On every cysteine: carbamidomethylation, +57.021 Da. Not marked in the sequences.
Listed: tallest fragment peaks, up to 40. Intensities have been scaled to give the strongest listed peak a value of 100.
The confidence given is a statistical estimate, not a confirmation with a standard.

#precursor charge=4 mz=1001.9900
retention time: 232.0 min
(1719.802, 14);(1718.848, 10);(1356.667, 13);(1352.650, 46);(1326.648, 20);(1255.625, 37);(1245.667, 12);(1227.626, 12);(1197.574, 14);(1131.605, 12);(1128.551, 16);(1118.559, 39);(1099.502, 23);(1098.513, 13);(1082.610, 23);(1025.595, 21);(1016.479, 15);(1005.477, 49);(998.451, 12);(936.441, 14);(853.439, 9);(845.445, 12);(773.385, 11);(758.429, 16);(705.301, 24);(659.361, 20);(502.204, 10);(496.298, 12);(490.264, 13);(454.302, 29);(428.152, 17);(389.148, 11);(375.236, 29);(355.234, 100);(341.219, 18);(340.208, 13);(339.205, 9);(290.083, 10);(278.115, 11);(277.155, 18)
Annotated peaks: 375.236 = y(3) +VTR; 490.264 = y(4) +D; 845.445 = y(7) +QQV; 1005.477 = y(8) +C; 1118.559 = y(9) +L; 1255.625 = y(10) +H; 1326.648 = y(11) +A; 1718.848 = y(15); 355.234 = b(3) +LQL; 454.302 = b(4) +V; 341.219 = internal QLV
Proposed sequence: LQLVISYTGSNCSHQVQQELSGTFAHLCQQVDVTR at M+1 (likely); else LQLVISYTGSN[Deamidated]CSHQVQQELSGTFAHLCQQVDVTR (long shot)

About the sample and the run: Sample origin: Homo sapiens. Sample details: material: eutopic endometrial stromal cells; method: SILAC spike-in standard, Q Exactive LC-MS/MS. Peptides were generated by digestion with trypsin. Fragmentation method: HCD.